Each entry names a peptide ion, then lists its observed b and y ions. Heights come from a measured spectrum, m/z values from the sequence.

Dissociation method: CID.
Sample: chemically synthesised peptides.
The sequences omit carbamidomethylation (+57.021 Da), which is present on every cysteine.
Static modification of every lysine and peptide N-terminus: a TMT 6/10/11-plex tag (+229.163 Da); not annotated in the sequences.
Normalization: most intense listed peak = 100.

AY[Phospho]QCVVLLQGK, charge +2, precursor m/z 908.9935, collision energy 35
301.207 6 b1
376.276 18 y1
433.297 57 y2
544.237 32 b2
561.356 67 y3
637.379 1 y9++
672.296 21 b3
674.440 74 y4
787.524 100 y5
832.326 25 b4
886.592 76 y6
931.395 39 b5
985.661 21 y7
1030.463 96 b6
1143.547 78 b7
1145.691 29 y8
1256.631 62 b8
1273.750 17 y9
1384.690 38 b9
1441.711 9 b10
1516.780 11 y10

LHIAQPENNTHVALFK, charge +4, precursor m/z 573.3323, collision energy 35
240.660 2 b2++
297.202 15 b3++
318.718 2 y3++
332.721 26 b4++
343.254 2 b1
376.276 13 y1
396.750 81 b5++
472.300 2 y6++
480.313 40 b2
495.598 36 b11+++
500.279 46 y11+++
509.798 2 b7++
523.344 34 y2
528.621 39 b12+++
542.965 4 y12+++
552.300 12 b13+++
589.995 11 b14+++
593.397 12 b3
604.339 2 y14+++
623.841 2 b9++
636.428 22 y3
639.018 2 b15+++
664.434 27 b4
674.365 7 b10++
701.388 5 y10++
707.465 35 y4
742.894 7 b11++
749.914 100 y11++
792.493 24 b5
806.534 14 y5
813.944 6 y12++
827.947 2 b13++
849.462 9 y13++
884.489 4 b14++
943.593 1 y6
974.534 1 y15++

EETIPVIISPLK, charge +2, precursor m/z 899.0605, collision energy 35
359.213 6 b1
376.276 18 y1
488.255 12 b2
489.360 9 y2
586.413 33 y3
589.303 40 b3
655.436 2 y10++
673.445 43 y4
702.387 87 b4
786.529 20 y5
799.440 6 b5
998.681 3 y7
1011.592 13 b7
1095.734 100 y8
1124.676 15 b8
1208.818 6 y9
1211.708 10 b9
1308.761 1 b10
1309.866 7 y10
1421.845 5 b11
1438.908 4 y11

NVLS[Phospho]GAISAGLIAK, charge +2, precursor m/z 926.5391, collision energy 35
344.213 23 b1
376.276 54 y1
443.282 35 b2
444.789 4 y7++
447.313 43 y2
501.331 24 y8++
556.366 36 b3
560.397 29 y3
648.860 4 y11++
673.481 17 y4
705.402 5 y12++
723.364 7 b4
730.502 45 y5
754.936 12 y13++
780.385 8 b5
801.540 53 y6
851.423 35 b6
888.572 97 y7
964.507 42 b7
1001.656 46 y8
1051.539 5 b8
1072.693 10 y9
1122.576 3 b9
1129.714 100 y10
1179.597 4 b10
1292.681 12 b11
1296.713 21 y11
1405.765 17 b12
1409.797 10 y12
1476.802 20 b13
1508.865 7 y13

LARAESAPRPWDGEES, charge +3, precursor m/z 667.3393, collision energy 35
285.700 29 b3++
385.740 86 b5++
429.256 29 b6++
464.774 29 b7++
570.393 29 b3
591.351 100 b9++
790.431 29 b12++
819.316 43 y7
883.463 57 b14++
947.984 29 b15++
1072.469 14 y9
1230.539 29 y11

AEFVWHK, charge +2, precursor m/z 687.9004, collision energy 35
301.207 19 b1
376.276 93 y1
430.250 60 b2
473.279 3 y5++
500.266 2 b6++
513.335 100 y2
537.800 2 y6++
577.318 79 b3
676.387 89 b4
699.414 88 y3
798.482 41 y4
862.466 72 b5
945.551 51 y5
999.525 39 b6
1074.593 19 y6

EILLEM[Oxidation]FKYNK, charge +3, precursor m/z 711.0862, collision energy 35
359.213 43 b1
376.276 27 y1
472.297 35 b2
490.319 30 y2
505.824 30 y4++
579.358 32 y5++
585.381 43 b3
653.382 100 y3
698.465 30 b4
717.397 5 y7++
739.938 38 b8++
773.939 25 y8++
821.470 22 b9++
827.508 67 b5
830.481 40 y9++
878.491 22 b10++
887.023 48 y10++
974.543 8 b6
1010.640 5 y4
1121.611 2 b7

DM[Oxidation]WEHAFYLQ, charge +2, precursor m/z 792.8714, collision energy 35
260.160 1 y2
345.197 2 b1
423.224 2 y3
472.710 14 b5++
508.229 31 b6++
570.292 3 y4
581.763 61 b7++
641.329 1 y5
663.295 100 b8++
678.312 2 b3
719.837 59 b9++
778.388 3 y6
807.354 7 b4
944.413 10 b5
1015.451 13 b6
1162.519 11 b7
1240.546 1 y9
1325.582 3 b8

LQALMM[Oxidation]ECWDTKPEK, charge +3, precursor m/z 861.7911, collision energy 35
376.276 9 y1
530.842 100 y5++
602.371 45 y3
655.434 9 b4
761.410 18 y8++
786.474 9 b5
959.629 36 y4
991.501 27 b12++
1104.549 9 b14++
1121.060 9 y14++
1523.689 18 b10

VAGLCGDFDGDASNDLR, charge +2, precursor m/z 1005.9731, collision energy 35
288.203 11 y2
329.239 8 b1
400.276 8 b2
403.230 1 y3
457.297 10 b3
517.273 1 y4
570.381 12 b4
604.305 2 y5
675.342 68 y6
730.412 9 b5
787.433 5 b6
790.369 2 y7
806.339 1 y15++
841.857 1 y16++
847.390 90 y8
902.460 72 b7
962.417 9 y9
1049.529 9 b8
1109.486 49 y10
1164.556 100 b9
1221.577 3 b10
1224.513 2 y11
1281.534 9 y12
1336.604 57 b11
1407.641 5 b12
1441.565 9 y13
1494.673 2 b13
1554.649 2 y14
1608.716 2 b14
1611.670 7 y15
1682.708 12 y16
1723.743 35 b15
1836.827 4 b16

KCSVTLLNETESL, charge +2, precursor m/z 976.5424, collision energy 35
574.349 21 b6++
587.428 6 b1
630.891 25 b7++
687.913 23 b8++
692.310 1 y6
747.459 1 b2
752.434 67 b9++
802.958 42 b10++
805.394 2 y7
834.491 3 b3
867.479 100 b11++
910.995 63 b12++
918.478 1 y8
933.559 16 b4
1019.526 1 y9
1034.607 12 b5
1147.691 18 b6
1260.775 24 b7
1374.818 6 b8
1503.860 5 b9

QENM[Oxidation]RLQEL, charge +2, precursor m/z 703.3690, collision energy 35
487.271 33 b2
573.300 33 b7++
637.822 100 b8++
919.467 33 y7

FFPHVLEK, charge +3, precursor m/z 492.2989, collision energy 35
359.239 1 y4++
376.276 11 y1
377.239 2 b1
379.713 100 b4++
429.247 38 b5++
485.789 1 b6++
505.318 25 y2
524.307 14 b2
550.311 10 b7++
618.402 55 y3
621.360 10 b3
717.471 15 y4
758.419 10 b4